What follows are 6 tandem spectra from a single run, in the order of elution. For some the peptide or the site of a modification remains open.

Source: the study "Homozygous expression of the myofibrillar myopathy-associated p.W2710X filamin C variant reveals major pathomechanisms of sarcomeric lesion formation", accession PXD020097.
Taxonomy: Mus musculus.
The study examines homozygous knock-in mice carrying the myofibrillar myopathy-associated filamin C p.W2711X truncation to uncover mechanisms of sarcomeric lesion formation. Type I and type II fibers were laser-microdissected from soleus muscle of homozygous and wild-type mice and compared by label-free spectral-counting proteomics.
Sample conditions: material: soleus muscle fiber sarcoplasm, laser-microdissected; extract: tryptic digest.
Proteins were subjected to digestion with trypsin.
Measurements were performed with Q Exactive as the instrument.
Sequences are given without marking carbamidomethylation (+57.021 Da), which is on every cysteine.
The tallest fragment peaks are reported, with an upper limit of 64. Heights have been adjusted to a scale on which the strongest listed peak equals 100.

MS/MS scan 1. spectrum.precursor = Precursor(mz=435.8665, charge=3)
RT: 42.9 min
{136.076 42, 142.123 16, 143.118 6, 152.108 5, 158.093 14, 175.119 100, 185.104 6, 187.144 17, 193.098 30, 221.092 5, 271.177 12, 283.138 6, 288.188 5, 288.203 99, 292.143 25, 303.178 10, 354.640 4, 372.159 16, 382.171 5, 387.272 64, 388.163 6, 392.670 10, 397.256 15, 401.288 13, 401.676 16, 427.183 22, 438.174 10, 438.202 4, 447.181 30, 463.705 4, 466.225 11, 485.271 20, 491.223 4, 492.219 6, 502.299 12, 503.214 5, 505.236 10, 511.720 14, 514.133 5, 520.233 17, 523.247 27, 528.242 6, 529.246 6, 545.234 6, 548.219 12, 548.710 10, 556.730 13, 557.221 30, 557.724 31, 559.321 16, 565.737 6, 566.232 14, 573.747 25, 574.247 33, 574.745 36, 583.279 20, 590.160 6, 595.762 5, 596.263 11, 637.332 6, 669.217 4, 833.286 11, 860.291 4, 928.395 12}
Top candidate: ITYGQCGDVLR and an aluminium ion in place of three protons (+23.958 Da), position not fixed by the fragments (probable, 90%)
Measured neutral mass: 1304.578 Da
Fragment matches:
y1+ +R 175.119
y2+ +L 288.203
y3+ +V 387.272
y5+ +GD(+23.96) 583.279
y5++ 292.143
y6++ +C 372.159
y8+ +GQ 928.395
y1-NH3+ 158.093
y2-NH3+ 271.177
y5-H2O++ 283.138
y7-H2O++ 427.183
a2+ 187.144
internal YG-CO 193.098
internal YG 221.092
Y immonium 136.076

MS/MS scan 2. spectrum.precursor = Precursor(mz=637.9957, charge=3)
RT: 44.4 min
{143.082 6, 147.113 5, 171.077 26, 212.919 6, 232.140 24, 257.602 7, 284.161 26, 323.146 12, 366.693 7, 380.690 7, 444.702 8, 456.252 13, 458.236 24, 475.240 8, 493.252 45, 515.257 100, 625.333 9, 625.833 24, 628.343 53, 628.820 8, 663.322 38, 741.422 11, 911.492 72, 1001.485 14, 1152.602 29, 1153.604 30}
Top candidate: GHQGLP(+15.99)GPP(+15.99)GAP(+15.99)GLIGPEGR (likely, 75%)
Measured neutral mass: 1910.965 Da
Fragment matches:
y2+ +GR 232.140
y4+ +PE 458.236
y5+ +G 515.257
y6+ +I 628.343
y7+ +L 741.422
y9+ +P(+15.99)G 911.492
y9++ 456.252
y12+ +P(+15.99)GA 1152.602
y13++ +P 625.333
b3+ +GHQ 323.146
b5+ +GL 493.252
b7+ +P(+15.99)G 663.322
b8++ +P 380.690
b11+ +P(+15.99)GA 1001.485
b5-H2O+ 475.240
internal P(+15.99)G-CO 143.082
internal P(+15.99)G 171.077
internal GLP(+15.99) 284.161
y12+ M+1 1153.604

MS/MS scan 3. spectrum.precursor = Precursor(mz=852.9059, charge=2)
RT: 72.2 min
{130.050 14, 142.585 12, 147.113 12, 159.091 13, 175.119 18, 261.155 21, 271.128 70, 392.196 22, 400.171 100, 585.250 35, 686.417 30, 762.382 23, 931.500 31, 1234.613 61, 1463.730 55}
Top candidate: (+27.99)-LEEAGGATSVQIEMNK (probable, 90%)
Measured neutral mass: 1703.797 Da
Fragment matches:
y1+ +K 147.113
y2+ +N 261.155
y3+ +M 392.196
y6+ +QIE 762.382
y12+ 1234.613
b2+ +(+27.99)-LE 271.128
b3+ +E 400.171
b6+ +AGG 585.250

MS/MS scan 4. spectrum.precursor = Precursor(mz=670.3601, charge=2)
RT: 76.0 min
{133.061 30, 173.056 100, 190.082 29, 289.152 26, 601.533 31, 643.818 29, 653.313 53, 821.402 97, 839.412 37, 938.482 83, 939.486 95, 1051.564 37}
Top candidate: VPPETIDSVIVGN (probable, 90%)
Measured neutral mass: 1338.706 Da
Fragment matches:
y1+ +N 133.061
y2+ +G 190.082
y3+ +V 289.152
b8+ 839.412
b9+ +V 938.482
b10+ +I 1051.564
y2-NH3+ 173.056
b8-H2O+ 821.402
internal PPETID 653.313
b9+ M+1 939.486

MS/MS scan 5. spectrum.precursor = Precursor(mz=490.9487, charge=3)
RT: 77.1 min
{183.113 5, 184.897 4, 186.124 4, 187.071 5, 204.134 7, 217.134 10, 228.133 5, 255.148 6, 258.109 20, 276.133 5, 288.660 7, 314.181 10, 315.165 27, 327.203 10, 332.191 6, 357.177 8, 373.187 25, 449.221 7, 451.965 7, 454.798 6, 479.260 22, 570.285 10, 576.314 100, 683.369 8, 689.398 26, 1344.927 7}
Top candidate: VGEAVNLVIPFQGK (confident, 99%)
Measured neutral mass: 1469.824 Da
Fragment matches:
y2+ +GK 204.134
y3+ +Q 332.191
y4+ +F 479.260
y5+ +P 576.314
y5++ 288.660
y6+ +I 689.398
b4+ 357.177
b6+ +VN 570.285
b7+ +L 683.369
y2-H2O+ 186.124
y3-H2O+ 314.181
y3-NH3+ 315.165
internal GE 187.071
internal NL 228.133
internal GEA 258.109
internal FQ 276.133
internal VNL 327.203
internal PFQ 373.187

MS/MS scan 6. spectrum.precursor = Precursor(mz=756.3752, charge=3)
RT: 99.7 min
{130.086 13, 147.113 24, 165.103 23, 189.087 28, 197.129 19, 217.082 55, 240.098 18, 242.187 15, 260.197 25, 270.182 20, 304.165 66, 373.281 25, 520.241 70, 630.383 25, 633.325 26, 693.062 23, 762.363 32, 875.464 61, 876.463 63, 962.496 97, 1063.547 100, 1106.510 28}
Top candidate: SEFK(+27.99)LELDDVTSNMEQIIK (probable, 90%)
Measured neutral mass: 2266.104 Da
Fragment matches:
y1+ +K 147.113
y2+ +I 260.197
y3+ +I 373.281
y5+ +EQ 630.383
y8+ +SNM 962.496
y9+ +T 1063.547
b2+ +SE 217.082
b4+ +FK(+27.99) 520.241
b5+ +L 633.325
b6+ +E 762.363
y1-NH3+ 130.086
y2-H2O+ 242.187
a2+ 189.087
internal K(+27.99)L 270.182
internal FK(+27.99) 304.165